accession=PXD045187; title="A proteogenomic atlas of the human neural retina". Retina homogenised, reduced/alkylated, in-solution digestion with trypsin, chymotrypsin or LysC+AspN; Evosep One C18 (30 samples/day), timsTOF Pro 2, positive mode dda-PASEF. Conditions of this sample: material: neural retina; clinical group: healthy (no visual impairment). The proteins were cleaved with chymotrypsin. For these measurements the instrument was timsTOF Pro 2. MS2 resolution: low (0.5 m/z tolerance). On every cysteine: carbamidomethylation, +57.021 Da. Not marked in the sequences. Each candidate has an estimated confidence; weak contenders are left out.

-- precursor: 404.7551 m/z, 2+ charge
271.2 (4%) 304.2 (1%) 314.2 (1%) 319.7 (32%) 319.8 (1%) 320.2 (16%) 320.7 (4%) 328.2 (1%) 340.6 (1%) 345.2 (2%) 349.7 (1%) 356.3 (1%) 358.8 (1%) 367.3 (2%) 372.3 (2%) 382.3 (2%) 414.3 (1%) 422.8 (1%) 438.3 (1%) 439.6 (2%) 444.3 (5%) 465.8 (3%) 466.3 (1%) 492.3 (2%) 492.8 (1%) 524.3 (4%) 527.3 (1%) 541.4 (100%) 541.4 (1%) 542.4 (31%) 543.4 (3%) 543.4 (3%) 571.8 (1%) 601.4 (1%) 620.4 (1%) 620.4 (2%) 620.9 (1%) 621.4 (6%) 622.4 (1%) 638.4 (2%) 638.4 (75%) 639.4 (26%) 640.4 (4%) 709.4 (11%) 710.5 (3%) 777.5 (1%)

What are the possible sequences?
VAPPLRVG - 99%

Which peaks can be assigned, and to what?
m/z 541.4: y5
m/z 638.4: y6
m/z 319.7: y6 2+
m/z 639.4: y6 isotope
m/z 709.4: y7
m/z 621.4: y6-NH3
m/z 444.3: y4
m/z 524.3: y5-NH3
m/z 271.2: y5 2+
m/z 710.5: y7 isotope
m/z 367.3: b7 2+
m/z 622.4: y6-NH3 isotope

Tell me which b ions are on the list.
b7.

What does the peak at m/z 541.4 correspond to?
m/z 541.4, ion y5, the last 5 residues (PLRVG), charge 1+.

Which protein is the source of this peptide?
U6 snRNA-associated Sm-like protein LSm3 (LSM3, P62310), residues 95 to 102.